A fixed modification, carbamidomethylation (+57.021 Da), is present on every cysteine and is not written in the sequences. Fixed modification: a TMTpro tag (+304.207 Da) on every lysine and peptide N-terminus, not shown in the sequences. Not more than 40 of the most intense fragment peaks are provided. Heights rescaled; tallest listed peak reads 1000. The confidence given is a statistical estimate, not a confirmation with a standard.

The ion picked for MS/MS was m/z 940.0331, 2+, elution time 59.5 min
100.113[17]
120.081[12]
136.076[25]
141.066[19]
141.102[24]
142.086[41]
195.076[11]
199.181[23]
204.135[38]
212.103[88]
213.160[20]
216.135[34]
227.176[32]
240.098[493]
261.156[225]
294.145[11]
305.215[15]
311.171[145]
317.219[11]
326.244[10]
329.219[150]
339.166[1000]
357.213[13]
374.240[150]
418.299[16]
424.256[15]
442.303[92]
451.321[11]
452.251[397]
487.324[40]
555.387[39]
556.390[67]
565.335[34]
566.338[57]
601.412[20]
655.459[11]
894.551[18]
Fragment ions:
y(1) 451.32
b(1) 418.30
b(2)-H2O 487.32
imm. F 120.08
cleaved tag 305.22
Rank 1: ISFSNIISDM[+15.9949]K [uncertain]
Measured neutral mass: 1878.052 Da

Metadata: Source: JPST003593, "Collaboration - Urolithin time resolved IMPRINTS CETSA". Taxonomy: Homo sapiens. Conditions of this sample: strain: HEK293; material: cells; fraction: 18. Proteins were cut into peptides with trypsin. MS instrument: Q Exactive | fragmentation: HCD.